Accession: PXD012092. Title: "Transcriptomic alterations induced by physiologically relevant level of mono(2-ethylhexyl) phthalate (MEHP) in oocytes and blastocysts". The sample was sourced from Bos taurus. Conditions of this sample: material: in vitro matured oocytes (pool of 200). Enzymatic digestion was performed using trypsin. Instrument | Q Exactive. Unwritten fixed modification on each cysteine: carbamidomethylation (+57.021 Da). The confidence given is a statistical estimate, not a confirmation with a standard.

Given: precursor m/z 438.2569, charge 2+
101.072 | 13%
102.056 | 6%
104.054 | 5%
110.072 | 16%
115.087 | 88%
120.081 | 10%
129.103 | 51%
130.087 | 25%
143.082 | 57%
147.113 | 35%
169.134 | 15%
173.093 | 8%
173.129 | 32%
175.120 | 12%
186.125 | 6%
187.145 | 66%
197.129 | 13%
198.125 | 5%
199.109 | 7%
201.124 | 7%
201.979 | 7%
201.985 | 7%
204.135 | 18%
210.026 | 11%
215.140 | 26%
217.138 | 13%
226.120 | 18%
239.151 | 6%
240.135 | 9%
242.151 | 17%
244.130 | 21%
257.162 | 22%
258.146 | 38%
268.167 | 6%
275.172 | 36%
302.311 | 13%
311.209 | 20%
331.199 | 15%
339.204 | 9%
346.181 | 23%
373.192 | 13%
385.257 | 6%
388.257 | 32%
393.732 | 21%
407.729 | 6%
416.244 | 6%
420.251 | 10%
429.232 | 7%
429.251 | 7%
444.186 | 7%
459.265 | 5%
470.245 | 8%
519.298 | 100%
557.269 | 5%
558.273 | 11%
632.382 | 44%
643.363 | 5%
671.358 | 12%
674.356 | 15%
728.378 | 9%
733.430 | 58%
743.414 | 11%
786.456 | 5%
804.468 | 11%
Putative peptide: AATIMIQK
P(correct): 0.99
Modified residues: none | Explained intensity: 71% | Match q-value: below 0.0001 | Organism: Bos taurus | Measured neutral mass: 874.499 Da
Ions assigned:
147.11	y1 +K
275.17	y2 +Q
388.26	y3 +I
519.30	y4 +M
632.38	y5 +I
733.43	y6 +T
804.47	y7 +A
143.08	b2 +AA
244.13	b3 +T
129.10	y1-H2O
130.09	y1-NH3
257.16	y2-H2O
258.15	y2-NH3
786.46	y7-H2O
393.73	y7-H2O^2+
226.12	b3-H2O
339.20	b4-H2O
470.25	b5-H2O
115.09	a2
429.25	precursor-H2O^2+
173.09	internal-AT
187.15	internal-TI-CO
197.13	internal-TI-H2O
215.14	internal-TI
242.15	internal-IQ
346.18	internal-TIM
373.19	internal-MIQ
459.27	internal-TIMI
101.07	imm(Q)
104.05	imm(M)